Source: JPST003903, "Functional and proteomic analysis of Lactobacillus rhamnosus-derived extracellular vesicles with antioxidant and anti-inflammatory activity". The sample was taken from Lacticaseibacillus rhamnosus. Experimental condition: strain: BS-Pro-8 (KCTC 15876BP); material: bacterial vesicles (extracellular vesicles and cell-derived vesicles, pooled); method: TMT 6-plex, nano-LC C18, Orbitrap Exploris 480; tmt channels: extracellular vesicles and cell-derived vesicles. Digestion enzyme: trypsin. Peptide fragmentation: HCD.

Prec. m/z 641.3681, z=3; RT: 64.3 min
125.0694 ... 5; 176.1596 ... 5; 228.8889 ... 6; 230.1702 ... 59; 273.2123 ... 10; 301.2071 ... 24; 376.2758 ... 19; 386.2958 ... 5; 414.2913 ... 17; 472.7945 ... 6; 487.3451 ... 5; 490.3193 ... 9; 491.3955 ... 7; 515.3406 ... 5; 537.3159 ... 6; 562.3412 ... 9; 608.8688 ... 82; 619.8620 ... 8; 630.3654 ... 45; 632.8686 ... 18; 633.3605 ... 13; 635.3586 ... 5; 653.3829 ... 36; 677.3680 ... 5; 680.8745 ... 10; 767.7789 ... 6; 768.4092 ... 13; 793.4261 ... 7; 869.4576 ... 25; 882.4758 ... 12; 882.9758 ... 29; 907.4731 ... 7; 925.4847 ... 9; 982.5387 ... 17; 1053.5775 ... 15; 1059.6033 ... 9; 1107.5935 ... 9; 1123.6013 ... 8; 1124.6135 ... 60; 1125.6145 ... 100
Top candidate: [TMT6plex]-DK[TMT6plex]IEEATDGEK[TMT6plex] [90%]
Calculated monoisotopic mass: 1921.0613 Da
Mass error: +11.0 ppm
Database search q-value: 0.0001
From protein: DNA-binding response regulator (BWR10_01225, A0A2A5L5B0)
Location: 204-214
Organism: Lacticaseibacillus rhamnosus
Order taken from the database: D1-E4, A6-T7, G9-E10
Assignments: 230.1702 [intact tag]; 376.2758 [y1]; 472.7945 [b4++]; 537.3159 [b5++]; 562.3412 [y3]; 635.3586 [p-H2O+++]; 677.3680 [y4]; 680.8745 [b8++]
Likely interfering peptide: [TMT6plex]-ALTDYNK[TMT6plex], charge 2, m/z 641.87; its peaks: 414.2913 [b2]; 490.3193 [y2]; 515.3406 [b3]; 630.3654 [b4]; 653.3829 [y3]; 768.4092 [y4]; 793.4261 [b5]; 869.4576 [y5]; 907.4731 [b6]; 982.5387 [y6]